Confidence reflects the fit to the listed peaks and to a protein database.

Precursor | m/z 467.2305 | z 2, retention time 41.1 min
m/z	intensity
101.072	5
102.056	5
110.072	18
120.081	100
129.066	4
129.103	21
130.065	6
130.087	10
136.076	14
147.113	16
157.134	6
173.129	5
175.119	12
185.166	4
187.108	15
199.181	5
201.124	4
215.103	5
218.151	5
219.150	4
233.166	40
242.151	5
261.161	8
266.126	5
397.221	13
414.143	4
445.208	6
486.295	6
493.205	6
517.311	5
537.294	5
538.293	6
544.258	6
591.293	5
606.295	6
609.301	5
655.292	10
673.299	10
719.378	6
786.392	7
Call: FLEM(+15.99)HQL
Assignment confidence: 99%
Mods: oxidation on M4
Molecular formula: C42H64N10O12S
Bond coverage: 4 of 6
Protein: Phosphoserine aminotransferase (PSAT1, Q9Y617)
Protein positions: 364-370
Observed mass: 932.446 Da
Labelled peaks:
101.072	5	Q immonium
102.056	5	E immonium
110.072	18	H immonium
120.081	100	F immonium
129.066	4	unknown
129.103	21	unknown
130.065	6	unknown
130.087	10	unknown
136.076	14	unknown
147.113	16	unknown
157.134	6	unknown
173.129	5	unknown
175.119	12	unknown
185.166	4	unknown
187.108	15	unknown
199.181	5	unknown
201.124	4	unknown
215.103	5	unknown
218.151	5	unknown
219.150	4	unknown
233.166	40	a2
242.151	5	y2-H2O
261.161	8	b2
266.126	5	HQ internal
397.221	13	y3
414.143	4	EM(+15.99)H internal
445.208	6	unknown
486.295	6	unknown
493.205	6	unknown
517.311	5	unknown
537.294	5	unknown
538.293	6	unknown
544.258	6	y4
591.293	5	unknown
606.295	6	unknown
609.301	5	y5-CH4SO
655.292	10	y5-H2O
673.299	10	y5
719.378	6	unknown
786.392	7	y6

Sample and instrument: The biological source of the sample is Homo sapiens. The sample: strain: U-2 OS; material: cells. The protease here was trypsin. Acquisition details: instrument Q Exactive HF, fragmentation HCD.